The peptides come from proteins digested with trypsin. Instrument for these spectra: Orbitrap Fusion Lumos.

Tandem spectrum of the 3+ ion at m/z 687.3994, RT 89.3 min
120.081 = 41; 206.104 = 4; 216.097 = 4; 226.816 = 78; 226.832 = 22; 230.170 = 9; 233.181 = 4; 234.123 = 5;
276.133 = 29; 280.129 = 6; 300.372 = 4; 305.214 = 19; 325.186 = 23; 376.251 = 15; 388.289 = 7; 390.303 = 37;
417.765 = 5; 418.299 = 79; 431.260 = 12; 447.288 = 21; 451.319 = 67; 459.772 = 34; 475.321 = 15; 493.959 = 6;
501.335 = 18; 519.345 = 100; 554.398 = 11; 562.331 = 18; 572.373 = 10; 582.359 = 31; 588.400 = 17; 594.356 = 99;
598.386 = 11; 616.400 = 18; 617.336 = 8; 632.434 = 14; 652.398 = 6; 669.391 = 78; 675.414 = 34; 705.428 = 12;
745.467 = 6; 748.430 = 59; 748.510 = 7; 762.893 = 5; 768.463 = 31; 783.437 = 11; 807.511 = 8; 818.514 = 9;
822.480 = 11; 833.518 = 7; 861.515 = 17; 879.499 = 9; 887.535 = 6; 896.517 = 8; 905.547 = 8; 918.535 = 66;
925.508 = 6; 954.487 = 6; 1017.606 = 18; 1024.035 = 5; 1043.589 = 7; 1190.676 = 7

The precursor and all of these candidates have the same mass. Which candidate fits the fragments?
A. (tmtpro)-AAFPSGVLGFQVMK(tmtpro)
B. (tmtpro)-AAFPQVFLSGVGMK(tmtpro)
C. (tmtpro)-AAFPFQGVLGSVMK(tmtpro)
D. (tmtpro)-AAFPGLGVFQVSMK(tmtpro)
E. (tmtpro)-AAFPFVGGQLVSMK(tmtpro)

(D)

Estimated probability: 0.99
Ions assigned: 594.36 -> b3 | 669.39 -> y3 | 451.32 -> y1 | 918.54 -> b7 | 748.43 -> b5 | 120.08 -> immonium F | 768.46 -> y4 | 582.36 -> y2 | 276.13 -> internal FQ | 325.19 -> internal PGLG | 447.29 -> b2 | 305.21 -> intact tag | 1017.61 -> b8 | 861.52 -> b6 | 376.25 -> b1 | 879.50 -> y5-17 | 896.52 -> y5 | 833.52 -> a6 | 1043.59 -> y6